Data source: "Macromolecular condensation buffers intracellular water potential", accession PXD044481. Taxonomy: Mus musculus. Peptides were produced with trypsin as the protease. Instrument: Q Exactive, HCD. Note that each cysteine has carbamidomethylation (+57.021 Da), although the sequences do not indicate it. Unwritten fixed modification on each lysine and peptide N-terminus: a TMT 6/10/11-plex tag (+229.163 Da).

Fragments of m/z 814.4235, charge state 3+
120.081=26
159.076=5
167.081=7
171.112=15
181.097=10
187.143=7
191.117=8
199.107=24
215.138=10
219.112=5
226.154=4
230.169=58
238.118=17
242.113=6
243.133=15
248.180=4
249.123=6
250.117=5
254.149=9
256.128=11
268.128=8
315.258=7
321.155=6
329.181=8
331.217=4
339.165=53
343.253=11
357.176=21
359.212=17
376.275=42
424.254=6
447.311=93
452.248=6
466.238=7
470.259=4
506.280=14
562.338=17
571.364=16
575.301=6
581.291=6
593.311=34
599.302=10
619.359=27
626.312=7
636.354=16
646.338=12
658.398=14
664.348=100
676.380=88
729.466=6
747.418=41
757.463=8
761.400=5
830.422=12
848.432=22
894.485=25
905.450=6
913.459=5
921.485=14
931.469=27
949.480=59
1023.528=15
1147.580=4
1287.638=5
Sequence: EFSAPSTPTGTLEFAGGDAK [0.99]
Error: -1.7 ppm | Bond coverage: 16 of 19 | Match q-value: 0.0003 | Protein: AHNAK nucleoprotein (Ahnak, E9Q616) | Residues whose order the peaks leave open: P8-T9, G10-L12
Annotation: imm F (120.081) | SA internal (159.076) | TP-CO internal (171.112) | TP-H2O internal (181.097) | TL-CO internal (187.143) | FA-CO internal (191.117) | TP internal (199.107) | TL internal (215.138) | FA internal (219.112) | intact tag (230.169) | SAP-H2O internal (238.118) | LE internal (243.133) | SAP internal (256.128) | a1 (331.217) | APST internal (357.176) | b1 (359.212) | y1 (376.275) | y2 (447.311) | PTGTL internal (470.259) | b2 (506.280) | y3 (562.338) | b3-H2O (575.301) | b3 (593.311) | PTGTLE internal (599.302) | y4 (619.359) | a4 (636.354) | b4-H2O (646.338) | b4 (664.348) | y5 (676.380) | y6 (747.418) | b5 (761.400) | b6-H2O (830.422) | b6 (848.432) | y7 (894.485) | a7 (921.485) | b7-H2O (931.469) | b7 (949.480) | y8 (1023.528) | b9 (1147.580) | b11-H2O (1287.638)